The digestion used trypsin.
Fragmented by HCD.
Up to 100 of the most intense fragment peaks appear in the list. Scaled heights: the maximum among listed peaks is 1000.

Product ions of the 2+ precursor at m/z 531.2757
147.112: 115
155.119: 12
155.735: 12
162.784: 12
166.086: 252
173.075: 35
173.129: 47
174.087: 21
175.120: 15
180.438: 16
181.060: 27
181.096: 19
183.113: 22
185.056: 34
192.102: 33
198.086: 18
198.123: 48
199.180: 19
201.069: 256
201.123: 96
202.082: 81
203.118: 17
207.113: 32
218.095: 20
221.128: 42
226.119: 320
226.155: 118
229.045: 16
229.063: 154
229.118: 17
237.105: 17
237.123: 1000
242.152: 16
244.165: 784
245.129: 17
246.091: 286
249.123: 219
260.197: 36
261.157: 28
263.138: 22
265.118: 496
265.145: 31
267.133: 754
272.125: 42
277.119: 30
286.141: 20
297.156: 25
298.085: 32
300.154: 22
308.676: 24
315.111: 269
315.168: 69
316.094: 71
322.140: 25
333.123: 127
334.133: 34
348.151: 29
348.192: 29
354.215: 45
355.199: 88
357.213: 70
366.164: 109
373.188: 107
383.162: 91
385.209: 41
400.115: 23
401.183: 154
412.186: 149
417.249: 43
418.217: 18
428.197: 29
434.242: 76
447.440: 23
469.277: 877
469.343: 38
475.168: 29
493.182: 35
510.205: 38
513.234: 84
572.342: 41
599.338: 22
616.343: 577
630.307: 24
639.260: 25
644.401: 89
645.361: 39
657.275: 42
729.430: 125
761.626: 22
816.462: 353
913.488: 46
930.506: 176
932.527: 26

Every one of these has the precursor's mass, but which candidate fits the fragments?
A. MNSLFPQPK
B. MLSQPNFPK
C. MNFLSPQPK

MNSLFPQPK, candidate A. Looking at matched b and y ions, we get 10 for A, 4 for B and 6 for C.

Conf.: 0.99
Peak labels: {"y(4)": 469.28, "y(2)": 244.17, "y(5)": 616.34, "y(7)": 816.46, "int(PQ)": 226.12, "b(2)": 246.09, "b(3)-H2O": 315.11, "y(8)": 930.51, "b(2)-NH3": 229.06, "b(3)": 333.12, "y(6)": 729.43, "y(2)-H2O": 226.16, "y(1)": 147.11, "int(FPQ)": 373.19, "int(SL)": 201.12, "y(3)-NH3": 355.20, "int(NS)": 202.08, "b(3)-NH3": 316.09, "int(NSL)": 315.17, "int(PQ-CO)": 198.12, "int(SL-CO)": 173.13, "y(3)-H2O": 354.22, "int(SLF)": 348.19, "b(4)-H2O": 428.20, "int(LF)": 261.16, "int(NSL-H2O)": 297.16, "y(5)^2+": 308.68, "int(SL-H2O)": 183.11, "int(NS-CO)": 174.09, "a(2)": 218.10, "int(FP)": 245.13}